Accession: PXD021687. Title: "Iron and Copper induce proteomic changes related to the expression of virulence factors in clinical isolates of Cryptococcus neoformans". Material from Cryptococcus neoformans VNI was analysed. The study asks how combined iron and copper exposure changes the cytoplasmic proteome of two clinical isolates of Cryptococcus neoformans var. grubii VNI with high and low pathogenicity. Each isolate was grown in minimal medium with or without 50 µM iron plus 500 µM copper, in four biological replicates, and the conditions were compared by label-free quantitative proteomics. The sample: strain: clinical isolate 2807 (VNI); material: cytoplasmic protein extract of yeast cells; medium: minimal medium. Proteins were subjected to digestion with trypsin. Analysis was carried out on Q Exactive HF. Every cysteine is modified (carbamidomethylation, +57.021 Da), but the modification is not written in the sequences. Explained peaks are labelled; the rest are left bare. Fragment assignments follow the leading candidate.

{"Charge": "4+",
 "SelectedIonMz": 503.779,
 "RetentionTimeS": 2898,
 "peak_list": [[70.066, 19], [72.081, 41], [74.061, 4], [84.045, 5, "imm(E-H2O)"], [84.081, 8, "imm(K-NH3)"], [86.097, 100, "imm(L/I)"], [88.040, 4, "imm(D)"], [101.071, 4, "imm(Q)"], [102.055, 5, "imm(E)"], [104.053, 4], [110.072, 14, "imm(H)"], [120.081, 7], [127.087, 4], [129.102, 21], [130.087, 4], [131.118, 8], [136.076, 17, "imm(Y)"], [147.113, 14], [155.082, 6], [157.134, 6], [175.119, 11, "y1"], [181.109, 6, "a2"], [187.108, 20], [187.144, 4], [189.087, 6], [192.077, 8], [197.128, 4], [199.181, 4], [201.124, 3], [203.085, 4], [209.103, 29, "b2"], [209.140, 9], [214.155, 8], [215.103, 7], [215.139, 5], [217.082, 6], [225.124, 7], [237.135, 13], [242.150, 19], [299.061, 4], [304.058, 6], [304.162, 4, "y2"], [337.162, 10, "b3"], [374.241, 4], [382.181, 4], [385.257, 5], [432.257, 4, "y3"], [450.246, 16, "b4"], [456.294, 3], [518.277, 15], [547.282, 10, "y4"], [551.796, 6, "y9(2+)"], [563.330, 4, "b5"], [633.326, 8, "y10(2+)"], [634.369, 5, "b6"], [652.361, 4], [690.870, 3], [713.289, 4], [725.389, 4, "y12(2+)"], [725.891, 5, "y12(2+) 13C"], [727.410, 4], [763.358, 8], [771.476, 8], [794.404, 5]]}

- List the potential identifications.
  AHQIIALYKEQGIDKER
Probability: 99%

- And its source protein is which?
  Transaldolase (CNAG_01984, J9VV89), residues 113 to 129.